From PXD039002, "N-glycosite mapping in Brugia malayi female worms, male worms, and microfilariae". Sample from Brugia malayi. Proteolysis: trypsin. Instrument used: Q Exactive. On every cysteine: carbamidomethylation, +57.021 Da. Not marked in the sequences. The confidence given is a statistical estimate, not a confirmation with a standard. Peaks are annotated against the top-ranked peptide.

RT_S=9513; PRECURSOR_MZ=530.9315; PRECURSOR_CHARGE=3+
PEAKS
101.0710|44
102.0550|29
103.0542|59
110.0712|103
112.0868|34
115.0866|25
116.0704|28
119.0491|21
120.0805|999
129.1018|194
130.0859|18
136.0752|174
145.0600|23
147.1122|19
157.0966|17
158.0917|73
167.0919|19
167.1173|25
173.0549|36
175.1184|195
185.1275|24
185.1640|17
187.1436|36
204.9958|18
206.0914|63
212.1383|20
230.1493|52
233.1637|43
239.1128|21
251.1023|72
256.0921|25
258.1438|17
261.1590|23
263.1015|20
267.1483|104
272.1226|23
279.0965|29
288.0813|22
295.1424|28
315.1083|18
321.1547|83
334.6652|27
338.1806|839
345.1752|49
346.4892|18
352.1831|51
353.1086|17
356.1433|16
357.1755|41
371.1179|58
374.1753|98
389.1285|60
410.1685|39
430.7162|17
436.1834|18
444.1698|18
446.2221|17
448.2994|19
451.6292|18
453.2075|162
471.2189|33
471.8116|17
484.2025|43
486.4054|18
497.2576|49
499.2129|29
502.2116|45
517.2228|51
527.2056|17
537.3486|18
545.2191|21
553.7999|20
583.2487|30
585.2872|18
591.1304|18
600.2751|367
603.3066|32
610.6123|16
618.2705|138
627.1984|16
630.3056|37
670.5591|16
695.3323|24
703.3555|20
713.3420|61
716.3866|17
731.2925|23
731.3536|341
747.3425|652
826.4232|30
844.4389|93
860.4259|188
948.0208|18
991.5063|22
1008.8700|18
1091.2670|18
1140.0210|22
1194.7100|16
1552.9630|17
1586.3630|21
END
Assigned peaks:
175.1184 y1
338.1806 y2
453.2075 y3
600.2751 y4
747.3425 y5
374.1753 y5^2
860.4259 y6
430.7162 y6^2
230.1493 b2
345.1752 b3
517.2228 b5
618.2705 b6
731.3536 b7
844.4389 b8
991.5063 b9
158.0917 y1-17
321.1547 y2-17
436.1834 y3-17
583.2487 y4-17
212.1383 b2-18
499.2129 b5-18
713.3420 b7-18
357.1755 b7-18^2
826.4232 b8-18
703.3555 a7
145.0600 internal DG-28
173.0549 internal DG
233.1637 internal IF-28
251.1023 internal DY-28
261.1590 internal IF
263.1015 internal FD
267.1483 internal FF-28
279.0965 internal DY
288.0813 internal DGD
295.1424 internal FF
389.1285 internal DGDT
410.1685 internal FFD
112.0868 imm. R-17
120.0805 imm. F
136.0752 imm. Y
Possible sequences:
  TKDGDTLIFFDYR: 99%
Modified residues: none | Precursor mass error: +0.1 ppm | Share of listed intensity explained: 75% | Cleavages seen: 10 of 12 | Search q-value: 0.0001